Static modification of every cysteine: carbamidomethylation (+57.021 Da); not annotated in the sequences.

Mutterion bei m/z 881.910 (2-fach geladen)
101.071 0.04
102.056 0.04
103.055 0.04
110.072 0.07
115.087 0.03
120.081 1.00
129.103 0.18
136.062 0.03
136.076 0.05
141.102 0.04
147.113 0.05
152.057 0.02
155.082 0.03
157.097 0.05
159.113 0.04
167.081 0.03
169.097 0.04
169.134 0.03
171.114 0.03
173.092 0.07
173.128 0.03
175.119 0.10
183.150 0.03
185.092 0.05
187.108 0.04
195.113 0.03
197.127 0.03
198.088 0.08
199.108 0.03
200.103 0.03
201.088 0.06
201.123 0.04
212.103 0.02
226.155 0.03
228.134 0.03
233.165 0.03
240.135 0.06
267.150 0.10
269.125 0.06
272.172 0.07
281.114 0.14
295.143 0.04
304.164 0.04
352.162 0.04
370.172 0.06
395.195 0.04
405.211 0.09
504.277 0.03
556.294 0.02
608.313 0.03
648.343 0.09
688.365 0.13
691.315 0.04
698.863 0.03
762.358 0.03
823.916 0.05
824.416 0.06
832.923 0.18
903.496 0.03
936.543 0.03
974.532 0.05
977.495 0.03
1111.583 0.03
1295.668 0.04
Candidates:
1. T[Phospho]GGATPSHASKPSVGGSGK 98%
Chemical formula: C69H116N23O29P
Matched intensity: 33%
Protein: Fimbrin (fim, Q7RVP7)
Measured neutral mass: 1761.805 Da
Order not shown by the fragments: T1-A4, P6-S7, S10-K11, P12-S13, G15-G18
Assignments:
* 110.072 = Imm-H
* 129.103 = y1-H2O
* 147.113 = y1
* 187.108 = y2-NH3
* 198.088 = b3-H3PO4
* 269.125 = b4-H3PO4
* 370.172 = b5-H3PO4
* 405.211 = y5
* 504.277 = y6
* 556.294 = y12^2
* 608.313 = PSHASK internal
* 648.343 = y14^2
* 688.365 = y8
* 691.315 = b8-H3PO4
* 698.863 = y15^2
* 762.358 = b9-H3PO4
* 832.923 = precursor-H3PO4^2
* 903.496 = y10
* 974.532 = y11
* 977.495 = b11-H3PO4
* 1111.583 = y12
* 1295.668 = y14

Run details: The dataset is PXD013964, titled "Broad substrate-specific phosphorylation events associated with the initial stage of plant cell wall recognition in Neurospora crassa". Sample source (organism): Neurospora crassa. Cleavage enzyme: trypsin. MS instrument: Q Exactive.